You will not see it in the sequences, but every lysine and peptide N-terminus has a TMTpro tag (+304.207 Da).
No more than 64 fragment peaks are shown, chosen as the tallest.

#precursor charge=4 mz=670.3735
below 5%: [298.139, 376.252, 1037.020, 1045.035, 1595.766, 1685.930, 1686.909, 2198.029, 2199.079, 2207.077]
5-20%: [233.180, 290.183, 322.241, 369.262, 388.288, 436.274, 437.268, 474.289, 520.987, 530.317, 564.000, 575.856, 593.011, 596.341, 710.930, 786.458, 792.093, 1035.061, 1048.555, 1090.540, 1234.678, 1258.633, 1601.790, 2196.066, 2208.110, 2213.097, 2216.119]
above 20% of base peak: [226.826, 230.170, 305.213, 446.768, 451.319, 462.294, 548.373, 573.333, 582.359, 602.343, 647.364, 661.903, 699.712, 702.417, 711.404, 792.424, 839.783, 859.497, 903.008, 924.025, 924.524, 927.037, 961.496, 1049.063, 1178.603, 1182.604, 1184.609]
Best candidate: KADNIRNPAESYEMK
Conf.: 99%
Next best: none in contention
Modifications: only the fixed ones
Chemical formula: C98[13C]21H195N25[15N]6O35S
Theoretical neutral mass: 2677.4679 Da
Explained intensity: 46%
Species: Bdellovibrio bacteriovorus
Measured neutral mass: 2677.465 Da
Peak labels:
y1: 451.319
y2: 582.359
b13²⁺: 1049.063
b13³⁺: 699.712
b10³⁺: 573.333
y3: 711.404
b7-NH3²⁺: 702.417
b10²⁺: 859.497
b11³⁺: 602.343
b3²⁺: 462.294
b11²⁺: 903.008
intact tag: 305.213
y5: 961.496
b9-NH3²⁺: 786.458
b5²⁺: 575.856
y8: 1258.633
b7²⁺: 710.930
b6³⁺: 436.274
b1²⁺: 369.262
b9³⁺: 530.317
b7³⁺: 474.289
y6: 1090.540
int. PAE: 298.139

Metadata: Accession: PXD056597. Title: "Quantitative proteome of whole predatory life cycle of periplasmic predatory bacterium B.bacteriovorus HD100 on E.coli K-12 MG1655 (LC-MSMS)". The sample was taken from Bdellovibrio bacteriovorus HD100. Recorded for this sample: strain: HD100 and K-12 MG1655; material: cell pellet; genotype: wild type; medium: Ca/HEPES buffer. Protein digestion was performed with trypsin. Tandem mass spectra were obtained on Orbitrap Fusion Lumos.